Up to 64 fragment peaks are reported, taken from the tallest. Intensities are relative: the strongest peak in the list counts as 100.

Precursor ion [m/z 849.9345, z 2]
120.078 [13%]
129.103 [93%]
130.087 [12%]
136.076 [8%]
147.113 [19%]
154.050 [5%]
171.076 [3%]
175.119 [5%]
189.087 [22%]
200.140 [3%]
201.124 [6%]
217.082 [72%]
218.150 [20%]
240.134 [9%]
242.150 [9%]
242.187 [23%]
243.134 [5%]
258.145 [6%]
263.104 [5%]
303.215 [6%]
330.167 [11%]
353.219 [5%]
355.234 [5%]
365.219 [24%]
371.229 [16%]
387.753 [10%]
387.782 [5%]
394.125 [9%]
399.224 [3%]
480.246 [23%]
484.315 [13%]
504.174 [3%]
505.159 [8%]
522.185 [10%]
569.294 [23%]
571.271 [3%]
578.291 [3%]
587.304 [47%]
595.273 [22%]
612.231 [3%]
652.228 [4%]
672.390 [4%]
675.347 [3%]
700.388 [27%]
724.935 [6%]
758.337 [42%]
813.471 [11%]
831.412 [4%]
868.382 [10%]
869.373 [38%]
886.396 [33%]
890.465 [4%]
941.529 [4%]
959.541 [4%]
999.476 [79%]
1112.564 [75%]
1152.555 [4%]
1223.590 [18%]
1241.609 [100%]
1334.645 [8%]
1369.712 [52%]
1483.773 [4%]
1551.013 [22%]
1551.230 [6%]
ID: SEIKEIIQYDDFAK - very high
PTMs: none; Monoisotopic mass: 1697.8512 Da; Precursor mass error: +1.9 ppm; Share of listed intensity explained: 89%; Bonds covered: 12 of 13; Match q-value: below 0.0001; Stretches of unproven order: S1-E2
Marked peaks:
m/z 129.103: y1-18
m/z 130.087: y1-17
m/z 136.076: immonium Y
m/z 147.113: y1
m/z 189.087: a2
m/z 200.140: y2-18
m/z 201.124: y2-17
m/z 217.082: b2
m/z 218.150: y2
m/z 240.134: int(KE-18)
m/z 242.150: int(IQ)
m/z 242.187: int(IK)
m/z 243.134: int(EI)
m/z 258.145: int(KE)
m/z 263.104: int(DF)
m/z 330.167: b3
m/z 353.219: int(EIK-18)
m/z 355.234: int(IIQ)
m/z 365.219: y3
m/z 371.229: int(EIK)
m/z 394.125: int(YDD)
m/z 480.246: y4
m/z 484.315: int(IKEI)
m/z 522.185: int(QYDD)
m/z 569.294: b5-18
m/z 587.304: b5
m/z 595.273: y5
m/z 672.390: a6
m/z 700.388: b6
m/z 758.337: y6
m/z 813.471: b7
m/z 868.382: y7-18
m/z 869.373: y7-17
m/z 886.396: y7
m/z 941.529: b8
m/z 999.476: y8
m/z 1112.564: y9
m/z 1223.590: y10-18
m/z 1241.609: y10
m/z 1334.645: b11
m/z 1369.712: y11

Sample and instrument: Sample details: organism: Treponema phagedenis; material: cell pellet. The protein sample was treated with trypsin for digestion. Instrument for these spectra: Q Exactive.